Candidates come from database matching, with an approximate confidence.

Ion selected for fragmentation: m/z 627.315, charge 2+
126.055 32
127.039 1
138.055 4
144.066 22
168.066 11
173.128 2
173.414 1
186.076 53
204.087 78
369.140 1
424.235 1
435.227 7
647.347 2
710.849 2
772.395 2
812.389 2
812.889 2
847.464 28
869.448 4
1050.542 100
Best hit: unassigned
Neutral mass: 1252.615 Da

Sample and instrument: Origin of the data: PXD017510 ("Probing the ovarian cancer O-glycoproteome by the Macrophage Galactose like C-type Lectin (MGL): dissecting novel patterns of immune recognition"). The biological source of the sample is Homo sapiens. Sample details: strain: OVCAR-3; material: total cell lysate; genotype: COSMC knockout (SimpleCell); medium: RPMI 1640 with 10% fetal calf serum; health: ovarian cancer; extract: VVA lectin weak affinity chromatography Tn-glycopeptide enrichment. Proteins were subjected to digestion with trypsin. The mass spectrometer used was Orbitrap Fusion, with HCD as the fragmentation method.